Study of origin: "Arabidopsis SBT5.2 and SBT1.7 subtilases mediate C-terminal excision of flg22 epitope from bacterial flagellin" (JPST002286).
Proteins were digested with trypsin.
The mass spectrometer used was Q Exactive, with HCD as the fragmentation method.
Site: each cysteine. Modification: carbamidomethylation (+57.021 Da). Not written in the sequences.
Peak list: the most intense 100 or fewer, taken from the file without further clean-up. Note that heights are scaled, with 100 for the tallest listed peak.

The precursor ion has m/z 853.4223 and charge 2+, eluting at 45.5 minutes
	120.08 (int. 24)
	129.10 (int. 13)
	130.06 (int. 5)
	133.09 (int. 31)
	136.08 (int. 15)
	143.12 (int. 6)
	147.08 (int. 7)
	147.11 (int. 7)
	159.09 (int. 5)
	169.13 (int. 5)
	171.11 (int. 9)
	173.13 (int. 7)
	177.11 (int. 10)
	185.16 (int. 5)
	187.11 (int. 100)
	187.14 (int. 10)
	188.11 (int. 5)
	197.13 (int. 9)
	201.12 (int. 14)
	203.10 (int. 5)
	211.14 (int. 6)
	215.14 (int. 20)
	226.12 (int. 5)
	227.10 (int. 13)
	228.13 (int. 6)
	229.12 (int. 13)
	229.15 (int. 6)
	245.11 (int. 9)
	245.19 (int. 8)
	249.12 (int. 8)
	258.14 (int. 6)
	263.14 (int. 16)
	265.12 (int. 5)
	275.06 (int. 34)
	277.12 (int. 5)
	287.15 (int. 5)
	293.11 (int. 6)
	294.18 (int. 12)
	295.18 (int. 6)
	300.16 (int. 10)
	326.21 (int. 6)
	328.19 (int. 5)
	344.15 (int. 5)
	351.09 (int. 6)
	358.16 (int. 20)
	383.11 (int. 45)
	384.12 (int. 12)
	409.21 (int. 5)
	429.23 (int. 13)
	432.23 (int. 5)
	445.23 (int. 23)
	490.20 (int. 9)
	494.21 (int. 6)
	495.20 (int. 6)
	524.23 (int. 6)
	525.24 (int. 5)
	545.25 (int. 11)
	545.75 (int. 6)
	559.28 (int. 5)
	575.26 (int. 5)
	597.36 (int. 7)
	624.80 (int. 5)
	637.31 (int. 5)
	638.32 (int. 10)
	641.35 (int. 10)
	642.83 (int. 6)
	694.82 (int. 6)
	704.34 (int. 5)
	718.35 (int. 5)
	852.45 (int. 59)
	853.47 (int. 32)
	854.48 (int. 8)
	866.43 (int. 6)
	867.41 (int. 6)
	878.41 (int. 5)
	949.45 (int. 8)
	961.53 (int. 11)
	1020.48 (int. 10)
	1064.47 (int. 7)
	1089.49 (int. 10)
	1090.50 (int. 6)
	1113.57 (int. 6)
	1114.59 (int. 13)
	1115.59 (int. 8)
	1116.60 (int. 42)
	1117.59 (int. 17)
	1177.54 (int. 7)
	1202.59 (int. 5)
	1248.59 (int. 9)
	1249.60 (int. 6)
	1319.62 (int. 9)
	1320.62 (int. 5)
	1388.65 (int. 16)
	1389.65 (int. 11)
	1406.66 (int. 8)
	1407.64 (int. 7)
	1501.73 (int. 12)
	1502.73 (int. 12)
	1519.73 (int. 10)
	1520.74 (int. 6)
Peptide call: IGEPGQTHEDLAASLPA - confident
Molecular formula: C73H116N20O27
Backbone bonds with an ion: 9 of 16
Cleavage: one end was not made by the enzyme
Order not shown by the fragments: I1-G2, P4-E9, P16-A17
Identified fragments: 143.12 is a2, 171.11 is b2, 187.11 is y2, 188.11 is y2 isotope, 300.16 is b3, 358.16 is int EDL, 624.80 is b12^2+, 694.82 is b14-H2O^2+, 949.45 is b9, 1064.47 is b10, 1177.54 is b11, 1248.59 is b12, 1249.60 is b12 isotope, 1319.62 is b13, 1320.62 is b13 isotope, 1388.65 is b14-H2O, 1389.65 is b14-H2O isotope, 1406.66 is b14, 1501.73 is b15-H2O, 1502.73 is b15-H2O isotope, 1519.73 is b15, 1520.74 is b15 isotope